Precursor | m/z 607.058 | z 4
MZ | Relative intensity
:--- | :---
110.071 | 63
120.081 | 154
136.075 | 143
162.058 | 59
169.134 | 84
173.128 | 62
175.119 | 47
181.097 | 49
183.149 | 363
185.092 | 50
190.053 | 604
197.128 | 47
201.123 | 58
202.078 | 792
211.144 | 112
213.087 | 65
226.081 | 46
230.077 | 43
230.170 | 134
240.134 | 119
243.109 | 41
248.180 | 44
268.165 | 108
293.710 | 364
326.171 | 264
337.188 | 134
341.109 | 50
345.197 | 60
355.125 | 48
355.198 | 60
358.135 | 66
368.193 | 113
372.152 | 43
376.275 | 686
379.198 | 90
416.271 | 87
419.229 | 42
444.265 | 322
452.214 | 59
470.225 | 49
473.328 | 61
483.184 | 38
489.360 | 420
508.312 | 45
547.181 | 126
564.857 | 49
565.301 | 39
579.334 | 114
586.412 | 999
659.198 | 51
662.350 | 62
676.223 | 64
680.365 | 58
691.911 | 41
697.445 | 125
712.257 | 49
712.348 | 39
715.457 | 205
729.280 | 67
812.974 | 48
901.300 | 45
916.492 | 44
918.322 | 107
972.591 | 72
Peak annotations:
- 376.275: y1
- 489.360: y2
- 586.412: y3
- 293.710: y3 2+
- 715.457: y4
- 972.591: y7
- 190.053: b1
- 547.181: b4
- 676.223: b5
- 918.322: b7
- 697.445: y4-H2O
- 355.125: b3-CH4SO
- 483.184: b4-CH4SO
- 659.198: b5-NH3
- 901.300: b7-NH3
- 162.058: a1
- 173.128: internal-SI-CO
- 183.149: internal-PI-CO
- 185.092: internal-DP-CO
- 201.123: internal-SI
- 211.144: internal-PI
- 213.087: internal-DP
- 230.077: internal-DN
- 243.109: internal-NQ
- 268.165: internal-PLG
- 326.171: internal-PID
- 355.198: internal-PLGS
- 358.135: internal-DNQ
- 372.152: internal-NQE
- 230.170: cleaved tag
Match: [Acetyl]-M[Oxidation]DNQENQPIDPLGSIEPLK[TMT6plex]
Certainty: 99%
Next best: none found
Calculated mass: 2424.2045 Da | Precursor neutral mass: 2424.203 Da | Order not fixed by the main ion series: D2-Q4, N6-Q7, P8-L12, G13-I15

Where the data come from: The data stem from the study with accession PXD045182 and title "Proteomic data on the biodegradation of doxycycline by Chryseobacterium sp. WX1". The sample derives from Chryseobacterium sp. P567. Peptides were produced with trypsin as the protease. MS instrument: Orbitrap Exploris 480 | fragmentation: HCD.